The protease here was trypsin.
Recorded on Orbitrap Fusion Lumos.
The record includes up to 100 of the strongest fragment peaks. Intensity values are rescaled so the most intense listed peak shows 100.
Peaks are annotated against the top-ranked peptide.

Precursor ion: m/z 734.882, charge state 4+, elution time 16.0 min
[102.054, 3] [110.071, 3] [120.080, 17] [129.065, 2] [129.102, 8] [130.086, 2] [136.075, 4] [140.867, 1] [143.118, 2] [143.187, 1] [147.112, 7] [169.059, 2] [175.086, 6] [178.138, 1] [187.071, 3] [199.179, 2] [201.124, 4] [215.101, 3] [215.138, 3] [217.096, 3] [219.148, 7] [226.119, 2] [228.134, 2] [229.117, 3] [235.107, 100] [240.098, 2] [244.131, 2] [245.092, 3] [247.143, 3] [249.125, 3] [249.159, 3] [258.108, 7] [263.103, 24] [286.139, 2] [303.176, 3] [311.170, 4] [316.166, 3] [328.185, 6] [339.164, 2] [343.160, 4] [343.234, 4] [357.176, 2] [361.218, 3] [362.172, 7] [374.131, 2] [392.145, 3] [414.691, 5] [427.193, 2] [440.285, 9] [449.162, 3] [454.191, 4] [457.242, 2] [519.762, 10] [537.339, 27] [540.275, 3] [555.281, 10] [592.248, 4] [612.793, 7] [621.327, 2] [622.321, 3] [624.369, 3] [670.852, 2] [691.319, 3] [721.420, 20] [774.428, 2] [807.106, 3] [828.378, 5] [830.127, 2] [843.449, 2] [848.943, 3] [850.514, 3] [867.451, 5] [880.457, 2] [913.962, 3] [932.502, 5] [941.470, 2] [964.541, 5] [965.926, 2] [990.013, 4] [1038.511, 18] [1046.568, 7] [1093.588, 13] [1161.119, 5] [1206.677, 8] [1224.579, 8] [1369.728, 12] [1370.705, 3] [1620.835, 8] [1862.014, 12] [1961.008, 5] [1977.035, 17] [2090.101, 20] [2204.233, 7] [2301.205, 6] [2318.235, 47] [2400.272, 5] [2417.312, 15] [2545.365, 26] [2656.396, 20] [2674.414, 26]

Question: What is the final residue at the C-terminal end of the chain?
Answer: Lysine, symbol K.

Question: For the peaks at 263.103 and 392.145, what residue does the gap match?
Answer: Observed difference: 129.042. Matching residue: glutamate (E). Residue mass: 129.043.

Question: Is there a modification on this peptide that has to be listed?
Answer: None.

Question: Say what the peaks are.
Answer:
mz,ion
102.05,Imm-E
110.07,Imm-H
120.08,Imm-F
129.07,internal GA
129.10,y1-H2O
130.09,y1-NH3
136.08,Imm-Y
147.11,y1
169.06,internal EG-H2O
187.07,internal EG
201.12,internal DL-CO
215.10,internal VD
228.13,internal LN
229.12,internal DL
235.11,a2
240.10,internal EGA-H2O
244.13,internal DK
245.09,b2-H2O
258.11,internal EGA
263.10,b2
286.14,internal AVD
328.19,internal VDL
343.16,internal GAVD
343.23,y3
357.18,internal EGAV
361.22,y7²⁺
374.13,b3-H2O
392.15,b3
440.29,y4
449.16,b4
457.24,y12³⁺
537.34,y5
624.37,y6
721.42,y7
830.13,y22³⁺
867.45,y15²⁺
913.96,b16-NH3²⁺
964.54,y9
1093.59,y10
1206.68,y11
1369.73,y12
1620.84,y14
1862.01,y16
1977.04,y17
2090.10,y18
2301.21,y20-NH3
2318.24,y20
2400.27,y21-NH3
2417.31,y21
2545.37,y23
2656.40,y24-H2O
2674.41,y24

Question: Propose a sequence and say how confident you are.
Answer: DFEGAVDLLDKLNHYLEDKPSPPPVK - 99%

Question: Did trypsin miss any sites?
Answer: Uncut after K11; total 1.

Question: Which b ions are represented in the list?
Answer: b2, b3 and b4.

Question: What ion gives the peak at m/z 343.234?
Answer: The peak at m/z 343.234 comes from y3, that is, the last 3 residues (PVK), charge 1+.